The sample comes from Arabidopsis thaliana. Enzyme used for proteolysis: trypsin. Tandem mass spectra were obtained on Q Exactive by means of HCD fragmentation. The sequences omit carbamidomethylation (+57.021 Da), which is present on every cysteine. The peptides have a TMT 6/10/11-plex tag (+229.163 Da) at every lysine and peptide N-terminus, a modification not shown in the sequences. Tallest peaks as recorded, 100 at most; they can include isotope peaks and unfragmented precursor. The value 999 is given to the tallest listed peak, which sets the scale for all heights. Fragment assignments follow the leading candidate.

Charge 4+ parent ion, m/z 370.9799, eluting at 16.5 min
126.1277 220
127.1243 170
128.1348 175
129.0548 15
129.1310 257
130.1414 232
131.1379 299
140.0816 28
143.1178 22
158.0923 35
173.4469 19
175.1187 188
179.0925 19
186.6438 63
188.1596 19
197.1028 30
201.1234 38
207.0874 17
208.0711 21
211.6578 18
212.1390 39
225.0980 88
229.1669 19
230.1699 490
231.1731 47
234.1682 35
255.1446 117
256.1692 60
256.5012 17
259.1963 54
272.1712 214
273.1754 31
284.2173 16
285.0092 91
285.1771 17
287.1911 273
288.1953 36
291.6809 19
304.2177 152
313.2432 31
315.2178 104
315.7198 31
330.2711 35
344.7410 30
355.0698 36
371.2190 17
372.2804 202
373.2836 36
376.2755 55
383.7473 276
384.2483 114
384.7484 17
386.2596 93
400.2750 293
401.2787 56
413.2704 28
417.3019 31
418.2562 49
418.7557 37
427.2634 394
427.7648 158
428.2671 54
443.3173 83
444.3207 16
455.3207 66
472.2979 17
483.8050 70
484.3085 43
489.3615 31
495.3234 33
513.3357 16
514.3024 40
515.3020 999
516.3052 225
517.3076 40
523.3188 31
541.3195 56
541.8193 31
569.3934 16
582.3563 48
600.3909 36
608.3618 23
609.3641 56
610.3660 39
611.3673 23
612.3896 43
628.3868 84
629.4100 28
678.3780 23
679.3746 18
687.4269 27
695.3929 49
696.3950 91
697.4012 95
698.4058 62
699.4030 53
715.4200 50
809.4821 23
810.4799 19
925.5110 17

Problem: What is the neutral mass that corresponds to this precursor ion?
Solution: Subtract 1.00728 from the m/z and multiply the result by 4: 1479.890 Da.

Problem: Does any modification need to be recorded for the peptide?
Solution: No reportable modification.

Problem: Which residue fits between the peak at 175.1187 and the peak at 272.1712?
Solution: Spacing 97.0525 -> proline (P), residue mass 97.0528.

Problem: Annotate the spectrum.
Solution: y1 +R = 175.1187 | y2 +P = 272.1712 | y3^2 +K = 315.2178 | y4^2 +H = 383.7473 | y4^3 = 256.1692 | y5^2 +S = 427.2634 | y5^3 = 285.1771 | y6^2 +L = 483.8050 | y7^2 +D = 541.3195 | b1 +G = 287.1911 | b2 +I = 400.2750 | b3 +D = 515.3020 | b4 +L = 628.3868 | b5 +S = 715.4200 | y1-NH3 = 158.0923 | y2-NH3 = 255.1446 | y5-H2O^2 = 418.2562 | b5-H2O = 697.4012 | a1 = 259.1963 | a4 = 600.3909 | a5 = 687.4269 | int(SH-CO) = 197.1028 | int(LS) = 201.1234 | int(SH-H2O) = 207.0874 | int(SH) = 225.0980 | int(KP) = 455.3207 | int(HK) = 495.3234 | int(SHK) = 582.3563 | cleaved tag = 230.1699 | tag reporter = 126.1277 | tag reporter = 127.1243 | tag reporter = 128.1348 | tag reporter = 129.1310 | tag reporter = 130.1414 | tag reporter = 131.1379 | cleaved tag isotope = 231.1731 | y4^3 isotope = 256.5012 | y2 isotope = 273.1754 | b1 isotope = 288.1953 | y3^2 isotope = 315.7198 | y4^2 isotope = 384.2483 | y4^2 2nd isotope = 384.7484 | b2 isotope = 401.2787 | y5-H2O^2 isotope = 418.7557 | y5^2 isotope = 427.7648 | y5^2 2nd isotope = 428.2671 | y6^2 isotope = 484.3085 | b3 isotope = 516.3052 | b3 2nd isotope = 517.3076 | y7^2 isotope = 541.8193 | b5-H2O isotope = 698.4058 | b5-H2O 2nd isotope = 699.4030

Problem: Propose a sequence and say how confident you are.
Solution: GIDLSHKPR, probability 99%